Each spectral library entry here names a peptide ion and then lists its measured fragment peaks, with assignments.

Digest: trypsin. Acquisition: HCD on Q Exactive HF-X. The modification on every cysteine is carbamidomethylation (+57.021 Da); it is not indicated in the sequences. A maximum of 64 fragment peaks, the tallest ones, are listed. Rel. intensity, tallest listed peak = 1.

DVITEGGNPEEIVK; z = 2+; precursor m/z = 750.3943
101.073[0.092]
129.104[0.060] (y1-H2O+)
130.088[0.073] (y1-NH3+)
147.115[0.201] (y1+)
157.136[0.076]
185.131[0.068]
187.111[0.594] (a2+)
187.146[0.097] (internal IT-CO)
197.131[0.121] (internal IT-H2O)
203.106[0.093] (internal TE-CO)
215.106[1.000] (b2+)
215.141[0.205] (internal IT)
217.137[0.146]
231.101[0.133] (internal TE)
245.132[0.122]
246.185[0.141] (y2+)
258.112[0.051]
288.121[0.047] (internal TEG)
313.191[0.048]
316.170[0.099]
326.178[0.066]
328.191[0.278] (b3+)
356.150[0.107] (internal PEE)
359.269[0.087] (y3+)
411.230[0.185] (b4-H2O+)
427.189[0.059]
429.241[0.164] (b4+)
469.238[0.090] (internal PEEI)
488.317[0.088] (y4+)
519.259[0.059]
540.271[0.077] (b5-H2O+)
568.305[0.052] (internal PEEIV)
648.304[0.094]
655.340[0.117]
655.840[0.258]
697.326[0.055]
714.413[0.401] (y6+)
761.389[0.071]
791.910[0.052]
794.408[0.057]
796.409[0.077]
828.460[0.065] (y7+)
847.424[0.109]
874.482[0.050]
885.481[0.186] (y8+)
905.472[0.108]
924.473[0.046]
927.414[0.061]
942.502[0.760] (y9+)
959.453[0.059]
969.990[0.067]
993.503[0.070]
994.506[0.087]
995.506[0.091]
1025.513[0.060]
1032.546[0.193]
1053.538[0.078] (y10-H2O+)
1064.543[0.063]
1065.542[0.095]
1066.551[0.098]
1071.546[0.428] (y10+)
1145.631[0.057]
1172.595[0.700] (y11+)
1285.685[0.101] (y12+)
Conf.: 0.99

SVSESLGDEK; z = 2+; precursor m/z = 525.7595
102.057[0.017] (imm E)
110.073[0.123]
114.093[0.041]
120.083[0.023]
129.104[0.123] (y1-H2O+)
130.088[0.040] (y1-NH3+)
136.078[0.016]
147.115[0.053] (y1+)
159.115[1.000] (a2+)
175.122[0.034]
187.111[0.267] (b2+)
189.090[0.043] (internal SE-CO)
197.132[0.025]
199.074[0.019] (internal SE-H2O)
204.080[0.017]
215.142[0.084]
217.085[0.048] (internal SE)
221.107[0.057]
226.122[0.033]
243.140[0.021]
256.133[0.021] (b3-H2O+)
257.143[0.067]
261.160[0.066]
274.144[0.029] (b3+)
274.191[0.115]
276.160[0.082] (y2+)
285.106[0.042]
285.140[0.072]
300.934[0.026]
304.115[0.030]
308.166[0.018]
326.176[0.028]
373.181[0.023] (y3-H2O+)
391.188[0.023] (y3+)
397.214[0.020]
399.196[0.023]
417.225[0.019]
423.702[0.016] (y8-H2O++)
448.210[0.107] (y4+)
449.219[0.017]
451.736[0.031]
484.742[0.028]
493.258[0.054]
504.261[0.075]
516.754[0.024] (p-H2O++)
561.296[0.056] (y5+)
589.257[0.022]
635.301[0.067]
648.330[0.172] (y6+)
651.319[0.019]
652.324[0.030]
660.314[0.016]
706.344[0.039]
759.363[0.020] (y7-H2O+)
764.406[0.020]
765.411[0.057]
767.379[0.079]
777.371[0.060] (y7+)
778.348[0.026]
789.361[0.019]
807.388[0.079]
846.394[0.034] (y8-H2O+)
864.407[0.619] (y8+)
914.448[0.064]
Conf.: 0.99

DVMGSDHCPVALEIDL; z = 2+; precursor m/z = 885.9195
102.057[0.123] (imm E)
104.055[0.134] (imm M)
120.083[0.072]
132.104[0.126] (y1+)
133.088[0.069]
136.078[0.063]
157.136[0.200] (internal AL-CO)
175.121[0.065]
185.131[0.324] (internal AL)
187.111[0.288] (a2+)
197.131[0.117] (internal PV)
201.126[0.206]
215.106[0.211] (b2+)
215.142[0.295] (internal LE-CO)
223.148[0.079]
225.127[0.137] (internal LE-H2O)
229.121[0.478] (y2-H2O+)
243.137[0.639] (internal LE)
247.132[0.576] (y2+)
300.941[0.182]
308.239[0.063]
314.176[0.300] (internal ALE)
340.154[0.252] (internal EID-H2O)
346.148[0.066] (b3+)
352.191[0.130]
356.224[0.071] (internal LEI)
358.165[0.124] (internal EID)
360.217[0.241] (y3+)
465.277[0.109]
471.248[0.145] (y4-H2O+)
489.262[0.088] (y4+)
514.308[0.137]
535.728[0.306]
542.292[0.075]
549.728[0.277] (b10++)
571.248[0.154]
576.255[0.105]
585.248[0.575] (b11++)
592.260[0.068]
615.355[0.125]
627.792[0.061]
641.792[0.192] (b12++)
692.323[0.073]
706.311[0.094] (b13++)
728.437[0.058]
742.288[0.109] (b7+)
753.311[0.075]
874.336[0.089] (a8+)
875.515[0.086]
877.490[0.058]
902.326[0.490] (b8+)
903.315[0.126]
938.435[0.058]
946.544[0.067]
955.408[0.099]
1066.481[0.067]
1070.448[0.130] (a10+)
1098.449[0.626] (b10+)
1156.581[0.072]
1169.488[1.000] (b11+)
1174.643[0.061]
1254.579[0.065] (a12+)
1282.573[0.479] (b12+)
1411.617[0.645] (b13+)
Conf.: 0.99

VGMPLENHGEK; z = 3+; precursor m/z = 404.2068
102.057[0.046] (imm E)
104.055[0.465] (imm M)
110.073[0.028] (imm H)
113.073[0.236]
120.083[0.053]
129.104[0.262] (a2+)
130.088[0.101] (y1-NH3+)
136.078[0.152]
145.078[0.047]
147.115[0.172] (y1+)
157.099[0.117] (b2+)
161.077[0.155] (internal GM-CO)
169.136[0.029]
172.089[0.051]
173.131[0.108]
175.122[0.058]
183.058[0.069]
183.152[0.293] (internal PL-CO)
189.072[0.049] (internal GM)
201.127[0.028]
202.085[0.030]
207.116[0.049]
211.147[0.115] (internal PL)
218.101[0.031]
233.135[0.055]
234.148[0.045]
237.126[0.065]
246.094[0.026]
247.112[0.070]
258.148[0.031] (y2-H2O+)
308.495[0.044] (y8+++)
333.182[0.071] (y3+)
335.197[0.029]
340.192[0.033] (internal PLE)
341.210[0.034]
395.685[0.146]
413.712[0.063] (y7++)
448.284[0.026]
453.234[0.073] (y8-H2O++)
453.730[0.086] (y8-NH3++)
462.239[1.000] (y8++)
470.242[0.050] (y4+)
482.315[0.033]
483.321[0.040]
527.762[0.030] (y9++)
543.331[0.055]
546.279[0.041]
556.271[0.033] (y10++)
561.326[0.027]
575.321[0.051]
584.285[0.082] (y5+)
591.296[0.033] (internal PLENH)
606.351[0.054]
608.312[0.055]
646.367[0.040]
681.416[0.045]
695.318[0.049] (y6-H2O+)
696.305[0.038] (y6-NH3+)
713.330[0.247] (y6+)
777.365[0.056]
809.388[0.028] (y7-NH3+)
826.416[0.237] (y7+)
906.444[0.026] (y8-NH3+)
923.471[0.246] (y8+)
Conf.: 0.99

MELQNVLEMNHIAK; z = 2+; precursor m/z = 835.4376
101.073[0.094] (imm Q)
104.055[0.127] (imm M)
110.073[0.072] (imm H)
120.083[0.092]
129.104[0.271] (y1-H2O+)
130.088[0.073] (y1-NH3+)
136.078[0.500]
147.115[0.224] (y1+)
157.135[0.074] (internal IA-CO)
175.122[0.098]
181.100[0.069]
185.131[0.066] (internal IA)
201.126[0.077] (y2-NH3+)
218.153[0.226] (y2+)
233.099[0.275] (a2+)
235.147[0.100]
242.154[0.258] (internal LQ)
243.113[0.091] (internal QN)
244.097[0.067]
261.094[1.000] (b2+)
300.916[0.069]
310.181[0.080]
320.165[0.225]
331.238[0.079] (y3+)
356.201[0.118]
374.179[0.302] (b3+)
391.199[0.100]
419.236[0.068]
455.269[0.074] (internal LQNV)
468.302[0.121] (y4+)
502.238[0.117] (b4+)
567.286[0.082]
568.132[0.124]
582.345[0.107] (y5+)
599.258[0.122] (b5-NH3+)
616.285[0.095] (b5+)
625.286[0.113]
640.339[0.115] (y11-NH3++)
698.325[0.073] (b6-NH3+)
705.395[0.131] (y12++)
713.387[0.250] (y6+)
715.353[0.158] (b6+)
738.369[0.146]
809.408[0.082]
817.431[0.080]
818.439[0.184]
826.930[0.077] (p-NH3++)
842.430[0.357] (y7+)
938.493[0.073] (y8-NH3+)
951.485[0.073]
955.514[0.839] (y8+)
987.466[0.101]
1011.421[0.093]
1018.599[0.069]
1044.008[0.116]
1044.526[0.070]
1054.588[0.233] (y9+)
1082.459[0.129]
1151.608[0.077] (y10-NH3+)
1168.629[0.405] (y10+)
1195.550[0.091]
1279.661[0.104] (y11-NH3+)
1296.697[0.098] (y11+)
1409.784[0.067] (y12+)
Conf.: 0.99